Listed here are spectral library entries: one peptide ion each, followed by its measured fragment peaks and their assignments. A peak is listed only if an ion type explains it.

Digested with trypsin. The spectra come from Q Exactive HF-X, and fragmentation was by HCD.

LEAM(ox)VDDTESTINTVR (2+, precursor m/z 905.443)
  [175.121, 21] (y1)
  [215.142, 18] (a2)
  [219.083, 37] (internal AM(ox))
  [219.118, 8] (internal M(ox)V-CO)
  [243.137, 36] (b2)
  [247.113, 6] (internal M(ox)V)
  [274.191, 12] (y2)
  [314.175, 37] (b3)
  [318.153, 13] (internal AM(ox)V)
  [330.114, 10] (internal EAM(ox)-H2O)
  [348.126, 11] (internal EAM(ox))
  [362.141, 5] (internal M(ox)VD)
  [375.239, 14] (y3)
  [397.214, 5] (b4-CH4SO)
  [443.201, 5] (b4-H2O)
  [447.195, 8] (internal EAM(ox)V)
  [461.213, 43] (b4)
  [489.285, 37] (y4)
  [496.282, 8] (b5-CH4SO)
  [532.287, 14] (a5)
  [560.283, 14] (b5)
  [602.370, 18] (y5)
  [675.314, 9] (b6)
  [703.420, 17] (y6)
  [739.849, 4] (y13-H2O^2)
  [752.377, 10] (y14-CH4SO^2)
  [784.376, 6] (y14^2)
  [790.457, 40] (y7)
  [873.441, 24] (precursor-CH4SO^2)
  [919.496, 31] (y8)
  [1020.551, 32] (y9)
  [1135.576, 35] (y10)
  [1232.586, 9] (y11-H2O)
  [1250.601, 100] (y11)
  [1331.660, 5] (y12-H2O)
  [1349.670, 58] (y12)
  [1432.708, 4] (y13-CH4SO)
  [1496.709, 7] (y13)
  [1567.748, 8] (y14)
P(correct): 0.99